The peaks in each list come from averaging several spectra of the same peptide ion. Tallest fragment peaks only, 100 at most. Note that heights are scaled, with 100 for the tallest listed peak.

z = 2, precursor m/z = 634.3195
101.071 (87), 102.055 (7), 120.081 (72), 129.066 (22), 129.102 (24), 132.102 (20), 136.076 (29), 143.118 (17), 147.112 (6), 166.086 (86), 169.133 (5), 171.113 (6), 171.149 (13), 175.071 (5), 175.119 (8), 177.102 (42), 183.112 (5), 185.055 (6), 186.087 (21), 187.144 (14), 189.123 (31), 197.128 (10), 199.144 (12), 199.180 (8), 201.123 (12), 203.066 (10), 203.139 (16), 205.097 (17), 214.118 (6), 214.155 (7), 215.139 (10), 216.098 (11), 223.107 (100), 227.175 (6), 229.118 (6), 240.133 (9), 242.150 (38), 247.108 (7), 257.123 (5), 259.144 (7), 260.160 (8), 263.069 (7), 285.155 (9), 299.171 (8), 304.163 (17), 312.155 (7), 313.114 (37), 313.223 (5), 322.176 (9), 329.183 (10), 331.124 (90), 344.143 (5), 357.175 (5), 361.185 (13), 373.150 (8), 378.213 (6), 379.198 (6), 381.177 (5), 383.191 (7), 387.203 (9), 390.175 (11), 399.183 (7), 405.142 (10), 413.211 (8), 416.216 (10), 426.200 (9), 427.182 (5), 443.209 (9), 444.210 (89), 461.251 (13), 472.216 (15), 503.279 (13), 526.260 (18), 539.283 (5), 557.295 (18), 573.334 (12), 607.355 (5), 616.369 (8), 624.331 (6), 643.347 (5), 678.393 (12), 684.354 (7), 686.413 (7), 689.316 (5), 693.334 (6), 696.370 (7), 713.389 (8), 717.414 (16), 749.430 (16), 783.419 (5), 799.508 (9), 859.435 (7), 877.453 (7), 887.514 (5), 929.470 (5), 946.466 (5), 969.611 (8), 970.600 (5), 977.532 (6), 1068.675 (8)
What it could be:
1) DSQLIGQFGVGF	high
Elemental formula: C58H86N14O18 | Explained intensity: 49% | Cleavages seen: 9 of 11 | Order taken from the database: D1-S2, G6-Q7
Ions assigned: {"166.09": "y1", "223.11": "y2", "322.18": "y3", "379.20": "y4", "526.26": "y5", "203.07": "b2", "331.12": "b3", "444.21": "b4", "557.30": "b5", "946.47": "b9", "205.10": "y2-H2O", "304.16": "y3-H2O", "361.19": "y4-H2O", "185.06": "b2-H2O", "313.11": "b3-H2O", "426.20": "b4-H2O", "427.18": "b4-NH3", "539.28": "b5-H2O", "175.07": "a2", "416.22": "a4", "214.12": "int(GVG)", "299.17": "int(IGQ)", "329.18": "int(SQL)", "390.18": "int(GQFG)", "101.07": "imm(Q)", "120.08": "imm(F)"}

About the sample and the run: Source organism: Escherichia coli. Fragmentation | HCD.